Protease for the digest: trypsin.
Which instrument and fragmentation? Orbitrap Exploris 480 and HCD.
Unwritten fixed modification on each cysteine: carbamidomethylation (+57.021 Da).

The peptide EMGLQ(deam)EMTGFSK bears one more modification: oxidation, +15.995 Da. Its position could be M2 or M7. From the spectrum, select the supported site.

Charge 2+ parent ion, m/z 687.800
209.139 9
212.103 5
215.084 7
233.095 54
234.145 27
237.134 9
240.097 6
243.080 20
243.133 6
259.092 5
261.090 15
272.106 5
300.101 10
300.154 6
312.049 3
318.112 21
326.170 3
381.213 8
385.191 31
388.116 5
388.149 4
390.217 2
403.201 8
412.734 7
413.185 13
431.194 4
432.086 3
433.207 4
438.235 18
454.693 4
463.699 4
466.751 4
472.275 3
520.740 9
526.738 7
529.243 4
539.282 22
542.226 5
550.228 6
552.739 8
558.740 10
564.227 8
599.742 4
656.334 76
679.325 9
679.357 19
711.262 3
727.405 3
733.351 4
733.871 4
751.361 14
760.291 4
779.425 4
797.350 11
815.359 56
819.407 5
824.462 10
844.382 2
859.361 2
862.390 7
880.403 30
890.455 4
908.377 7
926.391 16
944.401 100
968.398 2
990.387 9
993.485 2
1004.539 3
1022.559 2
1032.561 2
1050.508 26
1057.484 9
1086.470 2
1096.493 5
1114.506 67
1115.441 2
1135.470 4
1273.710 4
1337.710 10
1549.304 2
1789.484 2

Answer: M7 (EMGLQ(deam)EM(ox)TGFSK). Compatible with y7 at 815.359, y8 at 944.401 and y10 at 1114.506: M7. Not compatible: M2.

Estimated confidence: very high
Fragment assignments:
* 234.145 = y2
* 381.213 = y3
* 438.235 = y4
* 539.282 = y5
* 815.359 = y7
* 944.401 = y8
* 1057.484 = y9
* 529.243 = y9²⁺
* 1114.506 = y10
* 261.090 = b2
* 318.112 = b3
* 431.194 = b4
* 751.361 = y7-CH4SO
* 797.350 = y7-H2O
* 880.403 = y8-CH4SO
* 926.391 = y8-H2O
* 463.699 = y8-H2O²⁺
* 993.485 = y9-CH4SO
* 1050.508 = y10-CH4SO
* 1096.493 = y10-H2O
* 243.080 = b2-H2O
* 300.101 = b3-H2O
* 413.185 = b4-H2O
* 542.226 = b5-H2O
* 233.095 = a2
* 403.201 = a4
* 243.133 = internal LQ(deam)
* 259.092 = internal Q(deam)E
* 300.154 = internal GLQ(deam)